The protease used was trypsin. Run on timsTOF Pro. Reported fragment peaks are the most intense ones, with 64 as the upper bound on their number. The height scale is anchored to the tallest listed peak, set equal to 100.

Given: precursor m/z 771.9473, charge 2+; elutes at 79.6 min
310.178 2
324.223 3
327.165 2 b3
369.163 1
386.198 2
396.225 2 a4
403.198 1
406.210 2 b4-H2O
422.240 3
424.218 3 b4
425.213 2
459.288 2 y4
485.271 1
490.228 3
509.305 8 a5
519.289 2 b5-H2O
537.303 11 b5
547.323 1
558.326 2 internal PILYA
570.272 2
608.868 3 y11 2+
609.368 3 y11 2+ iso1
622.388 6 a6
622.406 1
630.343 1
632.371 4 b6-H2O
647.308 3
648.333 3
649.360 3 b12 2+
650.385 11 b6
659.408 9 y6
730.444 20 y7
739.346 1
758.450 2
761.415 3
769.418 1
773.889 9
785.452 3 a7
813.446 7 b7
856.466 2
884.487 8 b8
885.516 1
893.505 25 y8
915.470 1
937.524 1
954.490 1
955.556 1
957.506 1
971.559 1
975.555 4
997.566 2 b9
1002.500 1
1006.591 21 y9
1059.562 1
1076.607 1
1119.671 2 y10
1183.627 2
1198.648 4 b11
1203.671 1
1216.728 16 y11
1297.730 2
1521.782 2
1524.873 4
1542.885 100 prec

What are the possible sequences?
* (pyro)-QSKPILYALSNVVK (99%)